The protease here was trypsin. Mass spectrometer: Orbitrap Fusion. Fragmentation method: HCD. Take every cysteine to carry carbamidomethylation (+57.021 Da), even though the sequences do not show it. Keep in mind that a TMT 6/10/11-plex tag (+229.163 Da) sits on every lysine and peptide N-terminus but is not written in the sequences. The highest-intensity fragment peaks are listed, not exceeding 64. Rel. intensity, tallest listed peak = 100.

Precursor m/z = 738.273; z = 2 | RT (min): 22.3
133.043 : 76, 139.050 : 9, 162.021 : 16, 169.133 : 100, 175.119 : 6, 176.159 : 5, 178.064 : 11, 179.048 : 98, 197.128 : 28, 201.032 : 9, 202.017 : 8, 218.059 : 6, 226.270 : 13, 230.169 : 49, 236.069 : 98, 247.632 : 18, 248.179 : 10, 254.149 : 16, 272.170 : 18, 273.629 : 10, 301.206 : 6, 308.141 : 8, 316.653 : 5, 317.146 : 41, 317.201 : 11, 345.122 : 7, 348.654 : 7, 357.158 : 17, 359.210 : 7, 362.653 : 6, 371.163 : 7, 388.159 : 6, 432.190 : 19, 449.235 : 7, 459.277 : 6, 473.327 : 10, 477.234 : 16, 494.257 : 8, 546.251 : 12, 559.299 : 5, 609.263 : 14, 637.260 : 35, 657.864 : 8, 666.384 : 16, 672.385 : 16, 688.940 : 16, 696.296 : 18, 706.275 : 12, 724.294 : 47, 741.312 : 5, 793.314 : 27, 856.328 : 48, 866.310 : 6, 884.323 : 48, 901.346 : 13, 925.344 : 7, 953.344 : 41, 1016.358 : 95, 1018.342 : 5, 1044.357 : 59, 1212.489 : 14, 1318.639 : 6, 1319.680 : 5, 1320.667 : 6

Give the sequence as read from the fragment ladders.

The precursor at m/z 738.273, charge 2+, has a neutral mass of 1474.531 Da.

y series (read from the C-terminus; start 19.018, water plus a proton):
y1 179.048: +160.030 = C(+57.02)
y2 236.069: +57.021 = G
y4 432.190: +196.121 = a gap that fits P + V (order open)
The whole peptide (MH+) lies 1043.35 above the last y ion, matching a gap of unknown composition

b ladder, read from the N-terminal end, beginning with a proton (1.007):
b1 317.201: +316.194 = S with the terminal +229.16
b2 477.234: +160.033 = C(+57.02)
b3 637.260: +160.026 = C(+57.02)
b4 724.294: +87.034 = S
b5 884.323: +160.029 = C(+57.02)
b6 1044.357: +160.034 = C(+57.02)

What the steps support is SCCSCC[gap 196.121]GC; they leave the rest open.

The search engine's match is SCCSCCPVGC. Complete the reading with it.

196.121 Da is PV, whose residues add up to 196.121.
Total: 1474.533 Da calculated, 1474.531 Da from the precursor.

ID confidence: firm
Fragment annotation:
133.04  imm. C(cam)
179.05  y1
218.06  y2-H2O
230.17  whole tag
236.07  y2
254.15  int PVG
317.20  b1
357.16  int CPV
432.19  y4
449.24  a2
477.23  b2
609.26  a3
637.26  b3
696.30  a4
724.29  b4
856.33  a5
866.31  b5-H2O
884.32  b5
1016.36  a6
1044.36  b6